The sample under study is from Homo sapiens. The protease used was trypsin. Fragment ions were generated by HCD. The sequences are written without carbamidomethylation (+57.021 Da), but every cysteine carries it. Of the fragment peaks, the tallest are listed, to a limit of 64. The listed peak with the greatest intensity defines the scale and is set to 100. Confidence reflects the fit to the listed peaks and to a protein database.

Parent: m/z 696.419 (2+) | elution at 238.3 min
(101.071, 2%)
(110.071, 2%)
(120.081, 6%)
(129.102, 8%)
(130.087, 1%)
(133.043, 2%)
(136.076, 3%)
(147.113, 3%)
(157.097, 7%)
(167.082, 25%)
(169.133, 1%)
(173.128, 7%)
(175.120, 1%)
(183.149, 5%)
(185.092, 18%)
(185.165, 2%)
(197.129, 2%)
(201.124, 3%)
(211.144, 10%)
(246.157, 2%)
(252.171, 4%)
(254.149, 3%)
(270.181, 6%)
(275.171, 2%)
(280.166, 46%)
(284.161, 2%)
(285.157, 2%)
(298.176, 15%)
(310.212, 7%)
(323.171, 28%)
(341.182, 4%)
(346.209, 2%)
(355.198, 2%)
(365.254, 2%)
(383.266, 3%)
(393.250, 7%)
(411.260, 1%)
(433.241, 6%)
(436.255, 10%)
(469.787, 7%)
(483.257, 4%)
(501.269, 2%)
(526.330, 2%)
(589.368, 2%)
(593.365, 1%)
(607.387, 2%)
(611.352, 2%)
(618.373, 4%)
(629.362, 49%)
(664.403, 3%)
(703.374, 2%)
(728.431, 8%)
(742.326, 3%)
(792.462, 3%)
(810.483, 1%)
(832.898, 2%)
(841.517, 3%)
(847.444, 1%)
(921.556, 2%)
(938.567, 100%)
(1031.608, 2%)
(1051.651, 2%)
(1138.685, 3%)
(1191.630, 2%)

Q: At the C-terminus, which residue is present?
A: K, lysine.

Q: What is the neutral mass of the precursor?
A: The value is 1390.823 Da, the product of (m/z − 1.00728) and 2.

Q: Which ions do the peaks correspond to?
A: 101.071 is Q immonium; 129.102 is a1+; 130.087 is y1-NH3+; 147.113 is y1+; 157.097 is b1+; 167.082 is internal-PS-H2O; 169.133 is internal-VP-CO; 173.128 is internal-SI-CO; 183.149 is internal-IP-CO; 185.092 is internal-PS; 197.129 is internal-VP; 201.124 is internal-SI; 211.144 is internal-IP; 254.149 is b2+; 275.171 is y2+; 280.166 is internal-PSI-H2O; 284.161 is internal-PVS; 298.176 is internal-PSI; 310.212 is internal-PLV; 323.171 is b3-H2O+; 341.182 is b3+; 346.209 is y3+; 355.198 is internal-PVSA; 411.260 is internal-SIPL; 433.241 is y4+; 436.255 is b4-H2O+; 469.787 is y9++; 483.257 is internal-PVSAQ; 526.330 is y10++; 593.365 is internal-PLVPVS; 611.352 is y6-H2O+; 618.373 is y12++; 629.362 is y6+; 664.403 is b6+; 728.431 is y7+; 841.517 is y8+; 938.567 is y9+; 1051.651 is y10+; 1138.685 is y11+

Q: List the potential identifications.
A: [Carbamyl]-LPSIPLVPVSAQK
Assignment confidence: very high
Other contenders: none

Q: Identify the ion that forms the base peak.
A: m/z 938.567: y9+, the last 9 residues (PLVPVSAQK), charge 1+.

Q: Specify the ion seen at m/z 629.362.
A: Ion y6+ is the peak at m/z 629.362: the last 6 residues (PVSAQK), charge 1+.

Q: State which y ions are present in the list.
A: y1, y2, y3, y4, y6, y7, y8, y9, y10, y11 and y12.